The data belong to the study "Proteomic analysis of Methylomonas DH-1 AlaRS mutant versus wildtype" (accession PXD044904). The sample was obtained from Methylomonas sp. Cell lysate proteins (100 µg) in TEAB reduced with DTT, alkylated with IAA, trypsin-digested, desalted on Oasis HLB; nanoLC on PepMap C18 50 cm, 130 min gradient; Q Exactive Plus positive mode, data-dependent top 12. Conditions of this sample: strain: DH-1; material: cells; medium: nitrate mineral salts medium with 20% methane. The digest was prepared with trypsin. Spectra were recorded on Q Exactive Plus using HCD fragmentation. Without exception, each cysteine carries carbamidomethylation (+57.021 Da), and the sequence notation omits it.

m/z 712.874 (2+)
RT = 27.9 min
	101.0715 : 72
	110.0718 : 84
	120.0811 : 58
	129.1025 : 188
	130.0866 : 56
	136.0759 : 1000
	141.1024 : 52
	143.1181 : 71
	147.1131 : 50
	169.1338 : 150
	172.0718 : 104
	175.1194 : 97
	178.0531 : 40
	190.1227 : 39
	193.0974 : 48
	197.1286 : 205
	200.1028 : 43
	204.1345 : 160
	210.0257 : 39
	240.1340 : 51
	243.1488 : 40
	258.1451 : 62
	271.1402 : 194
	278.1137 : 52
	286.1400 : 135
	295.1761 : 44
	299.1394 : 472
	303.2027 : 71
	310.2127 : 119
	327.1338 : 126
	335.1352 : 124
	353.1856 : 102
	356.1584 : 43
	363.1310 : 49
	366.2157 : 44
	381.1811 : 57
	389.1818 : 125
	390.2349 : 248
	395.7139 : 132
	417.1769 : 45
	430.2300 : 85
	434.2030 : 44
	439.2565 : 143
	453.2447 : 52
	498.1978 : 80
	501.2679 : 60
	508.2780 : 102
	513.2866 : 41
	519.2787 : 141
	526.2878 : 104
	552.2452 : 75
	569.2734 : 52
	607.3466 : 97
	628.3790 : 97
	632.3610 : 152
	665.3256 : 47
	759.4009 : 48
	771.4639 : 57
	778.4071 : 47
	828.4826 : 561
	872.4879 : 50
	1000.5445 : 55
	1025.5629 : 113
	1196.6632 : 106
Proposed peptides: not identified
Observed mass: 1423.733 Da